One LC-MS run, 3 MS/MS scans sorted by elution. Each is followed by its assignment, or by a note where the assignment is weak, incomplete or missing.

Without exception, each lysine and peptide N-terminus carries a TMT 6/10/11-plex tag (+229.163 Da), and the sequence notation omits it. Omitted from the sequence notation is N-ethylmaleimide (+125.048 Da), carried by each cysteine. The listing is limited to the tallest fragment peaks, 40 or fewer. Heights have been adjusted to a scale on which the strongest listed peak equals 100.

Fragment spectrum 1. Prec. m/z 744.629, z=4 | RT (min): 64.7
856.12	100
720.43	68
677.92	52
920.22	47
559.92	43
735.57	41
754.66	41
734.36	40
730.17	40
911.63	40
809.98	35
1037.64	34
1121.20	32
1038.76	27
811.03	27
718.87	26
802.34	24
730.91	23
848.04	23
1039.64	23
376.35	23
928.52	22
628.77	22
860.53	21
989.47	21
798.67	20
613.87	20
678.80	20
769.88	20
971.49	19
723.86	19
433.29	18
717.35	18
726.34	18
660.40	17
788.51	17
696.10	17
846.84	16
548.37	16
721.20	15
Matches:
  TETVCTFQDGALVQHQQWDGK with an M+1 precursor	0.99
Annotation: y1 = 376.35, y2 = 433.29, y3 = 548.37, y14³⁺ = 613.87, b4 = 660.40, y9²⁺ = 677.92, y4-NH3 = 717.35, b10²⁺ = 718.87, y4 = 734.36, b11²⁺ = 754.66, y11²⁺ = 769.88, y12²⁺ = 798.67, y13²⁺ = 856.12, b13²⁺ = 860.53, y14²⁺ = 920.22, b6-H2O = 971.49, b6 = 989.47, b17²⁺ = 1121.20

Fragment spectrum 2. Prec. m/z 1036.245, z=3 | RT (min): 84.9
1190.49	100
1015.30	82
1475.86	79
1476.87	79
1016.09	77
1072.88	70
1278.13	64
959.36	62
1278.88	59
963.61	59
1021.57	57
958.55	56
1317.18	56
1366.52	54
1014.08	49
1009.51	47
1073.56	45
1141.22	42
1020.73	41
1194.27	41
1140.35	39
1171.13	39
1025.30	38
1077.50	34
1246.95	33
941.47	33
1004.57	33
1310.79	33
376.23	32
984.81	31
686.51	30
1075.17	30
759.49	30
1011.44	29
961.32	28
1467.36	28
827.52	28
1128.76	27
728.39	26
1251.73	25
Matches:
  EQQIVIQSSGGLSKDDIENMVK with an M+1 precursor	0.35
  EQQIVIQ[+0.9840]SSGGLSKDDIENMVK	0.05
  EQQIVIQSSGGLSKDDIEN[+0.9840]MVK	0.05
Annotation, assuming the first: y1 = 376.23, b4 = 728.39, b5 = 827.52, b15²⁺ = 1015.30, b16²⁺ = 1072.88, y7 = 1077.50, y17²⁺ = 1140.35

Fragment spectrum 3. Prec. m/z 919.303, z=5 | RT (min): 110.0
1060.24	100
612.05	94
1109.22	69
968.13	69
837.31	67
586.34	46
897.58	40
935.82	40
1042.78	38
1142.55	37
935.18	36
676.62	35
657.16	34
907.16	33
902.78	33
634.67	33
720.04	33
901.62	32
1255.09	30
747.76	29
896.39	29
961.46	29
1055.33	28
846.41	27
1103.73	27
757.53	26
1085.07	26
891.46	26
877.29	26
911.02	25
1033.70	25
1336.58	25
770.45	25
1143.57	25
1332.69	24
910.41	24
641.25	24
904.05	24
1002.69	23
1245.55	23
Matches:
  DQIPSPGLMVFPKPQTALEYTFSM[+15.9949]SEPQTYKK with an M+1 precursor	0.80
Annotation: b3 = 586.34, y6²⁺ = 612.05, y7²⁺ = 676.62, y8²⁺ = 720.04, b5 = 770.45, y3 or a7 = 896.39, y11²⁺ = 910.41, b13²⁺ = 935.18, y13²⁺ = 1042.78, y21³⁺ = 1060.24, y22³⁺ = 1109.22, b19²⁺ = 1255.09

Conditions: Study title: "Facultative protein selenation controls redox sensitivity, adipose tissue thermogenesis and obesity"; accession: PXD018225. Sample from Mus musculus. The study developed a mass spectrometric method to detect selenium incorporated into proteins in place of sulfur, focusing on thermogenic adipose tissue in mice. It examined facultative selenocysteine incorporation at cysteine sites such as UCP1 C253 and the effect of dietary selenium supplementation. Digestion: trypsin. Recorded with CID fragmentation (instrument: LTQ Orbitrap Velos). MS2 resolution: low (0.5 m/z tolerance).